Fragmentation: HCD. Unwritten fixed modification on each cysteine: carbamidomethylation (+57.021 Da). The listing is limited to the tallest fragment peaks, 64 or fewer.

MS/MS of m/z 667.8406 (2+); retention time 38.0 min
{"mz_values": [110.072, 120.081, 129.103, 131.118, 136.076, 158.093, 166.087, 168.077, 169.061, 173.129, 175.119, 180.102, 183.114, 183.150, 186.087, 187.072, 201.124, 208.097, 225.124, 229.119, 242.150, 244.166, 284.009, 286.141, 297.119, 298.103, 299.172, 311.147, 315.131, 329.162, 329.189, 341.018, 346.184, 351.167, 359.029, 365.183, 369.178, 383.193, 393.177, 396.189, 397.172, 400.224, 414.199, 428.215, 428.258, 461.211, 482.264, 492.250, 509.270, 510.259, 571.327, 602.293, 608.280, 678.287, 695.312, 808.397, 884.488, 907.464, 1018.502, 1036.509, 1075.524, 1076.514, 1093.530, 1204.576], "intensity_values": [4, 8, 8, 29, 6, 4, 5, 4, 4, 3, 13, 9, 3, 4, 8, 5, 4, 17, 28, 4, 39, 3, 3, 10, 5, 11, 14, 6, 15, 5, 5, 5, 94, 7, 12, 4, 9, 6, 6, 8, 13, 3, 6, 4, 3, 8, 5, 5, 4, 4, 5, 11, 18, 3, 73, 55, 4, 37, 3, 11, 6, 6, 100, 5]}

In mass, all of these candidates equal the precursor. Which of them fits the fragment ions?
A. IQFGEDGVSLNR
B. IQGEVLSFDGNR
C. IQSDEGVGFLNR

Answer: B

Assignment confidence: secure
Peak labels: [(120.081, "immonium F"), (158.093, "y(1)-NH3"), (169.061, "internal GE-H2O"), (173.129, "internal LS-CO"), (175.119, "y(1)"), (183.114, "internal LS-H2O"), (186.087, "internal QG"), (187.072, "internal GE"), (201.124, "internal LS"), (225.124, "b(2)-NH3"), (229.119, "internal EV"), (242.150, "b(2)"), (286.141, "internal GEV"), (297.119, "internal QGE-H2O"), (299.172, "b(3)"), (315.131, "internal QGE"), (346.184, "y(3)"), (396.189, "y(7)-NH3++"), (414.199, "internal QGEV"), (428.215, "b(4)"), (461.211, "y(4)"), (509.270, "b(5)-H2O"), (510.259, "b(5)-NH3"), (602.293, "y(11)-H2O++"), (608.280, "y(5)"), (678.287, "y(6)-NH3"), (695.312, "y(6)"), (808.397, "y(7)"), (907.464, "y(8)"), (1018.502, "y(9)-H2O"), (1036.509, "y(9)"), (1075.524, "y(10)-H2O"), (1093.530, "y(10)")]